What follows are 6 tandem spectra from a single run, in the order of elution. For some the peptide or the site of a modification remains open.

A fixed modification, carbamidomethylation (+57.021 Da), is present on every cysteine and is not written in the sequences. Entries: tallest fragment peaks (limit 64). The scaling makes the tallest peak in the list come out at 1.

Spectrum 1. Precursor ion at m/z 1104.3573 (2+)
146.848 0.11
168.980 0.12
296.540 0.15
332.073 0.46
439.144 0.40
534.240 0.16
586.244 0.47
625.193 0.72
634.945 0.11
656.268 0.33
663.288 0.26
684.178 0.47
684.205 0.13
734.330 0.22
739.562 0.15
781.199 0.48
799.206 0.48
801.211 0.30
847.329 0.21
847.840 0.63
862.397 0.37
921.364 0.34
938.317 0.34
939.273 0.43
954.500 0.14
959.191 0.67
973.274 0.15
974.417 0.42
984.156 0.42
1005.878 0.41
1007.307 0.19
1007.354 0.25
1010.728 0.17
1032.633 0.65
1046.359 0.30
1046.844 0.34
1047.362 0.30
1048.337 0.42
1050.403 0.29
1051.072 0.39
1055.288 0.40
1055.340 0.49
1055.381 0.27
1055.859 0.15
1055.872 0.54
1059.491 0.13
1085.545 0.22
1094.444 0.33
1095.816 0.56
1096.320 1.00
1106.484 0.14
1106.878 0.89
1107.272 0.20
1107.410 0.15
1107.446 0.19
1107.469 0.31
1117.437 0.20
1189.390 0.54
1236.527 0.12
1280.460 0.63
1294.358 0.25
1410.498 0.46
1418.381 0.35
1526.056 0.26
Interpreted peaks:
534.240  y(4)
663.288  y(5)
684.178  b(5)
781.199  b(6)-H2O
799.206  b(6)
921.364  y(7)
1050.403  y(8)
1055.381  p-H3PO4++
1280.460  y(10)
Best match: S[Phospho]EEEEDEDDEEEEEEEK (medium)

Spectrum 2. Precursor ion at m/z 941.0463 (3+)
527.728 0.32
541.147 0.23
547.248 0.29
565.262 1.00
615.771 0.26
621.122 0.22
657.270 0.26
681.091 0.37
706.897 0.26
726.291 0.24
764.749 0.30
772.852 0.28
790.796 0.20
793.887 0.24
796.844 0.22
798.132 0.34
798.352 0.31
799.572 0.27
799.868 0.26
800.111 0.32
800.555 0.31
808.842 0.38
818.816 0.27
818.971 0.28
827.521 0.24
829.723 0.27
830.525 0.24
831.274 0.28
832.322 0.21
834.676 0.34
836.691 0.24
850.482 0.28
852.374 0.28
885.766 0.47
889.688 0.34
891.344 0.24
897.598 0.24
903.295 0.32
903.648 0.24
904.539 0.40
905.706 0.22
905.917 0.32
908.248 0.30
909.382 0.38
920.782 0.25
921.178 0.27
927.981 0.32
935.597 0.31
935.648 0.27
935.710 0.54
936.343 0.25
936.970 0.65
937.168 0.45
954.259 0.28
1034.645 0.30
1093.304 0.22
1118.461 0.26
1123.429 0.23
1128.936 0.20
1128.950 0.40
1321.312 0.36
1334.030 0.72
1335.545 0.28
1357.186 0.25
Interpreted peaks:
527.728  y(9)++
547.248  b(6)-H2O
565.262  b(6)
726.291  y(6)
889.688  y(22)+++
1118.461  b(10)
1128.936  y(18)++
1334.030  y(22)++
Best match: GPPPTDPY[Phospho]GRPPPY[Phospho]DRGDY[Phospho]GPPGR (low)

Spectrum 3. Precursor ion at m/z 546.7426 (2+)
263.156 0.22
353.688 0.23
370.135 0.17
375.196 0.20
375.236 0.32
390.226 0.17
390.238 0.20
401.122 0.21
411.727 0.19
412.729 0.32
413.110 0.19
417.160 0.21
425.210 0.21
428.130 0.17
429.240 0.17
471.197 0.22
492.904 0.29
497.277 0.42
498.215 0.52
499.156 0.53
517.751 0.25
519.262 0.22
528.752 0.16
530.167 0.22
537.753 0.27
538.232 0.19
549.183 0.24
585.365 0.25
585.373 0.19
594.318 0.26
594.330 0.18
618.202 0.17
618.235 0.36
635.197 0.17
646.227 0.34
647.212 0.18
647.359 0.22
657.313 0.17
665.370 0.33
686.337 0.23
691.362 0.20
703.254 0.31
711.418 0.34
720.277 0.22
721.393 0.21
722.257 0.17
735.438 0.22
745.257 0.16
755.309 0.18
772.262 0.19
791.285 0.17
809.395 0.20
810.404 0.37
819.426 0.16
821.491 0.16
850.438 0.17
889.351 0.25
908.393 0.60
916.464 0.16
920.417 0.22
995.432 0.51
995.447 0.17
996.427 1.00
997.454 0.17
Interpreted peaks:
390.238  y(4)
429.240  y(5)-H2O
498.215  y(9)++
499.156  b(4)
538.232  p-NH3++
594.330  y(6)
618.235  a(5)
646.227  b(5)
647.359  y(7)-H2O
665.370  y(7)
703.254  b(6)
772.262  b(7)-H2O
889.351  b(8)
908.393  y(8)
995.432  y(9)
Best match: PSY[Phospho]AFGSVGK (high)

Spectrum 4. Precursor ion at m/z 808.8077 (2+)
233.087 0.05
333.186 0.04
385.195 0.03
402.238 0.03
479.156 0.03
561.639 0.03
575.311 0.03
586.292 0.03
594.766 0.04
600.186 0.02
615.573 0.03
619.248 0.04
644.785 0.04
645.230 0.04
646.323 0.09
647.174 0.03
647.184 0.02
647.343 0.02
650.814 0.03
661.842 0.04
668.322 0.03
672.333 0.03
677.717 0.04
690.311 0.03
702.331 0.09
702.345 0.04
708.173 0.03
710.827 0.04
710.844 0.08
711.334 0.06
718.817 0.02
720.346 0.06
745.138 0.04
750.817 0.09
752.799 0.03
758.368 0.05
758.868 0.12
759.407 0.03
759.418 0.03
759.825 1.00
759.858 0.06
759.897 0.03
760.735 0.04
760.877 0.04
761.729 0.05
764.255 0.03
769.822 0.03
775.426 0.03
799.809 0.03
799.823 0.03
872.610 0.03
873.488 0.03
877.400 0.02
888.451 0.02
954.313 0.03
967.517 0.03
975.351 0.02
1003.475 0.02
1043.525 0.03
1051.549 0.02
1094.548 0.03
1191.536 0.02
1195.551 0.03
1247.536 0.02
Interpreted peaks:
333.186  y(3)
575.311  y(5)
745.138  b(5)
759.825  p-H3PO4++
775.426  y(7)
799.809  p-H2O++
1195.551  y(11)-H3PO4
Best match: S[Phospho]RS[Phospho]SS[Phospho]PVTELASR (very low) or S[Phospho]RSS[Phospho]S[Phospho]PVTELASR (very low) or S[Phospho]RS[Phospho]S[Phospho]SPVTELASR (very low)

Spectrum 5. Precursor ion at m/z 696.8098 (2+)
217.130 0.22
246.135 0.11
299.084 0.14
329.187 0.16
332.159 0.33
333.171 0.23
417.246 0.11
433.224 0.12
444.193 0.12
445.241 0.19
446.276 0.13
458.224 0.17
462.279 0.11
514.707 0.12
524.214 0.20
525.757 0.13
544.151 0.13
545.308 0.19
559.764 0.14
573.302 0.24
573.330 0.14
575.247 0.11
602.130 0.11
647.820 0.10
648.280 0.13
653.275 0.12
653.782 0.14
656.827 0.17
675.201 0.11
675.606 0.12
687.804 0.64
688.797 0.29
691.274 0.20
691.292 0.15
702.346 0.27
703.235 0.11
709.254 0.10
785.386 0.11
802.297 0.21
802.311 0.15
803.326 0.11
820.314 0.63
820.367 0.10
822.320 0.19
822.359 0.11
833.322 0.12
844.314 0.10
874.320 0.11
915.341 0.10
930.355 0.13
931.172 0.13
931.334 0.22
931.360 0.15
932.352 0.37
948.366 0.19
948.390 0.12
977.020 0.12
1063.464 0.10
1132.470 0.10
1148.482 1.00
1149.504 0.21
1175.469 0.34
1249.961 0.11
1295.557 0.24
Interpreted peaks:
217.130  a(2)
329.187  y(3)-H2O
332.159  b(3)
417.246  a(4)
445.241  b(4)
458.224  internal SLQE
545.308  a(5)
573.302  b(5)
647.820  p-H3PO4++
648.280  y(10)++
687.804  p-H2O++
691.274  y(5)
702.346  b(6)
785.386  b(7)-H2O
802.297  y(6)-H2O
820.314  y(6)
930.355  y(7)-H2O
931.334  y(7)-NH3
931.360  y(7)-H2O 13C
948.366  y(7)
1148.482  y(9)
1175.469  b(9)
1295.557  y(10)
Best match: PFSLQETY[Phospho]EAK (high)

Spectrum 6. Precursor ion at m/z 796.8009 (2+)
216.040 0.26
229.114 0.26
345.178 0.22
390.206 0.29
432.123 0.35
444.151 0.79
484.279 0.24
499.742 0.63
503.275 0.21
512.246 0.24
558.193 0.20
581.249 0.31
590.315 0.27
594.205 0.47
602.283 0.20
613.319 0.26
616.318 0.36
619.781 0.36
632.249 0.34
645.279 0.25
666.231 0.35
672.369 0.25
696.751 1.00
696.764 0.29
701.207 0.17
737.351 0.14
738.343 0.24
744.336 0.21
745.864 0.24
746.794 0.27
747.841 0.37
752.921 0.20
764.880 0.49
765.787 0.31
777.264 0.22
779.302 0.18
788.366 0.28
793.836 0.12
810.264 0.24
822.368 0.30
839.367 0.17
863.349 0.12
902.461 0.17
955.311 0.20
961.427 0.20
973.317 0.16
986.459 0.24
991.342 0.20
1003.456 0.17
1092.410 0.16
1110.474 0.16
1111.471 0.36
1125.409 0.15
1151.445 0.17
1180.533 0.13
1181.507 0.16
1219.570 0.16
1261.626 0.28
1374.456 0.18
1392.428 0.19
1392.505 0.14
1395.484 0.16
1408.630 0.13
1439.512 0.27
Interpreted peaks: no ion series assigned
Best match: no confident match

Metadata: Sample from Homo sapiens. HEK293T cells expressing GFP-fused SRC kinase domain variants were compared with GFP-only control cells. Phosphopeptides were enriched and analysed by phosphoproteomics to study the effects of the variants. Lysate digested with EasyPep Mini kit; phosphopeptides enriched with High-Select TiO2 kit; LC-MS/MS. Digest: trypsin.